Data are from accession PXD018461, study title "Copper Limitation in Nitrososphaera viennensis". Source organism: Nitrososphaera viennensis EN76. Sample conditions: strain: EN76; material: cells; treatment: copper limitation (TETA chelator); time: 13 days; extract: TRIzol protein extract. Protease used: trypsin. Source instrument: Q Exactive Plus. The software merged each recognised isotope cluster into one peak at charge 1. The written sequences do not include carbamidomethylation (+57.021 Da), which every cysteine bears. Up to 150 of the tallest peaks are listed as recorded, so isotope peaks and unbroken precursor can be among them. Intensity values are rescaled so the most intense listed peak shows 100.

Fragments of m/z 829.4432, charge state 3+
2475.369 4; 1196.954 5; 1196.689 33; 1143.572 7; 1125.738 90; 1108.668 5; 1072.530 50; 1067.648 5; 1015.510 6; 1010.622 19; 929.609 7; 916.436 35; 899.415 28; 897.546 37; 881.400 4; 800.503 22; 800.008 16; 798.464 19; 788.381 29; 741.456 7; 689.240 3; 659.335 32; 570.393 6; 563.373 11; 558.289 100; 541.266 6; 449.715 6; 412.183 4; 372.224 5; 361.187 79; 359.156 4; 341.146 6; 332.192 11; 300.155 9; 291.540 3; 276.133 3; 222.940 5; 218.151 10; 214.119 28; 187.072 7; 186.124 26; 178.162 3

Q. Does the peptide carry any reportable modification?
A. No, there is none to report.

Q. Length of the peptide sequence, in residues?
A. Residue count: 24.

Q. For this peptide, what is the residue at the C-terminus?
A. The residue is lysine (K).

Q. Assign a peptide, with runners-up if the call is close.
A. KAVTDLLGVLGEFAGVQETPENAK, 0.99

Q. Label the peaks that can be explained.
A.
int(GE): 187.07
y2: 218.15
int(FAG): 276.13
int(LGE): 300.16
y3: 332.19
int(PEN): 341.15
int(QET): 359.16
int(PENA): 412.18
y8-H2O(2+): 449.72
y5-NH3: 541.27
y5: 558.29
y6: 659.34
b7: 741.46
y7: 788.38
b8: 798.46
b9: 897.55
y8-NH3: 899.42
y8: 916.44
b10: 1010.62
y9: 1015.51
b11: 1067.65
y10: 1072.53
y11: 1143.57
b12: 1196.69

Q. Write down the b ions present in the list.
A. b7, b8, b9, b10, b11 and b12.

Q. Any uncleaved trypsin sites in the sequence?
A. Total missed: 1 (after K1).

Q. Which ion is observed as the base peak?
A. m/z 558.289 is y5: the last 5 residues (PENAK), charge 1+.

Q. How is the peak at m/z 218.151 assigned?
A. The peak at m/z 218.151 comes from y2, that is, the last 2 residues (AK), charge 1+.